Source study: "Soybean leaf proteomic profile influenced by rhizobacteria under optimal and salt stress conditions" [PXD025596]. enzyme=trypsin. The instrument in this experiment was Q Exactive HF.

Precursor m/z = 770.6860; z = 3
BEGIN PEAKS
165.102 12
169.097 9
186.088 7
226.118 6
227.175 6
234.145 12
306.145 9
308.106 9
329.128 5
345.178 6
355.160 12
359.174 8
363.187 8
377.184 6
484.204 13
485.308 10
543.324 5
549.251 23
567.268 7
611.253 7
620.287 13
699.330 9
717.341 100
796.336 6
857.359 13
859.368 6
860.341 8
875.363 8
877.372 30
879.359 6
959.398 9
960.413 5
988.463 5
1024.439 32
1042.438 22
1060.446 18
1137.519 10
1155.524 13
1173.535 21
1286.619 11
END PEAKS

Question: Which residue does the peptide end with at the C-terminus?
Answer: Lysine, symbol K.

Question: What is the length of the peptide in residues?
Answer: 20 amino acid residues.

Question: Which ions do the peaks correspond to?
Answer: int. PA (169.097), b2 (186.088), int. PAG (226.118), int. LL (227.175), y2 (234.145), int. FC(cam) (308.106), int. C(cam)PA (329.128), y3-H2O (345.178), int. PAGE (355.160), y7++ (359.174), y3 (363.187), int. PAGEE (484.204), y5 (549.251), b5 (567.268), int. PFHND (611.253), y6 (620.287), y7-H2O (699.330), y7 (717.341), b7 (796.336), y8-H2O (859.368), y8-NH3 (860.341), y8 (877.372), b8 (959.398), y9 (1024.439), b9-H2O (1042.438), b9 (1060.446), y10 (1137.519), b10-H2O (1155.524), b10 (1173.535), b11 (1286.619)

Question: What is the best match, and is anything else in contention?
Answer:
  ANPFHNDYTLLFC(cam)PAGEESK: 99%

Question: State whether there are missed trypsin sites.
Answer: Zero missed sites.

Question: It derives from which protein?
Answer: Uncharacterized protein (LOC100799817, I1KYX0), residues 141 to 160; the same sequence is also encoded elsewhere (other genes: 1).

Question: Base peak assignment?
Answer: m/z 717.341 is assigned as y7, that is, the last 7 residues (PAGEESK), charge 1+.